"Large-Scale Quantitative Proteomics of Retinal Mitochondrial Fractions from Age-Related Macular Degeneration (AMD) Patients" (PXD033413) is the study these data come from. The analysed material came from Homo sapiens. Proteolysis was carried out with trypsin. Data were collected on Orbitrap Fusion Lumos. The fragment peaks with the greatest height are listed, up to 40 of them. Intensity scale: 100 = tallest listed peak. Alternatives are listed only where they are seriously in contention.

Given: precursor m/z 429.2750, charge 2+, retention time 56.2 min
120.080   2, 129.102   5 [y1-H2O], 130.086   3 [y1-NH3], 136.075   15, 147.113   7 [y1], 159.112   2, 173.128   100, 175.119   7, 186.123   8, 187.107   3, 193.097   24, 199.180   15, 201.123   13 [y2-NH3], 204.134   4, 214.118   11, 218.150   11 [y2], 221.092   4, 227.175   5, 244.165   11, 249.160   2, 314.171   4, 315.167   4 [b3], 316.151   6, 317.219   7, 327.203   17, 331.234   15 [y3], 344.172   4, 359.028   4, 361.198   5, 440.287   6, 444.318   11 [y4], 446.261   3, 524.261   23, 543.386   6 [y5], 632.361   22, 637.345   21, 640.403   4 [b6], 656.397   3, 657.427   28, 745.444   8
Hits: {"VQSVIIAK": "toss-up", "GVGTIVIAK": "toss-up"}
Different peptides fit this precursor.